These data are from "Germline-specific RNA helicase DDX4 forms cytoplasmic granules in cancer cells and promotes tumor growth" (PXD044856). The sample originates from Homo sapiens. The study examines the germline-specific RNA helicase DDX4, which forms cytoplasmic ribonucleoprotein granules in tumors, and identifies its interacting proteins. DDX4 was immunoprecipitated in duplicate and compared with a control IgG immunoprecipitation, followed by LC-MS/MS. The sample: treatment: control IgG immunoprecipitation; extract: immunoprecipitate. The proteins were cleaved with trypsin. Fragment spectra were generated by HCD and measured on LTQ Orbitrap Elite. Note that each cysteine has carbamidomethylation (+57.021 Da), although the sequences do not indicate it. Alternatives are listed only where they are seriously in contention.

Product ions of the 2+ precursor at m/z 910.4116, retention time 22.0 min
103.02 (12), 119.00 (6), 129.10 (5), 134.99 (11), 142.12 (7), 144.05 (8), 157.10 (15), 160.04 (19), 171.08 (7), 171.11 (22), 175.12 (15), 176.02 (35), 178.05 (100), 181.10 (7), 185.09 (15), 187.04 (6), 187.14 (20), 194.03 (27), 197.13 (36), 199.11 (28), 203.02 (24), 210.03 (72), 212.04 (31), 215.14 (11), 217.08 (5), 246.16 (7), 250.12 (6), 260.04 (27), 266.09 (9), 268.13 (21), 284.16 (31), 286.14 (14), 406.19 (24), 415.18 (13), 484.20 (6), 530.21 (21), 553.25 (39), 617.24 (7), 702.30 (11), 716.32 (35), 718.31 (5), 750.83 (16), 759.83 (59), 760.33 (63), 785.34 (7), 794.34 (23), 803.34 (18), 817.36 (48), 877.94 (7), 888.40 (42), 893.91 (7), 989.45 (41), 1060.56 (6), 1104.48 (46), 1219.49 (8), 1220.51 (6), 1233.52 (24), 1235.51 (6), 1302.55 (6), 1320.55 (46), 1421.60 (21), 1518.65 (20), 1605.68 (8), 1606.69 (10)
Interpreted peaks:
175.12  y1 +R
246.16  y2 +A
406.19  y3 +C
1104.48  y9
1233.52  y10 +E
1320.55  y11 +S
1421.60  y12 +T
1518.65  y13 +P
759.83  y13^2
1605.68  y14 +S
803.34  y14^2
215.14  b2 +LT
989.45  b10
1302.55  y11-18
702.30  y12-18^2
750.83  y13-18^2
794.34  y14-18^2
197.13  b2-18
284.16  b3-18
187.14  a2
268.13  TSP-18 internal
286.14  TSP internal
415.18  PTSE internal
530.21  PTSED internal
617.24  PTSEDS internal
760.33  y13^2 iso1
1606.69  y14 iso1
Possible sequences: {"LTSPTSEDSAVYYCAR": 0.50, "LSTPTSEDSAVYYCAR": 0.25}
These differ by one swap of neighbours.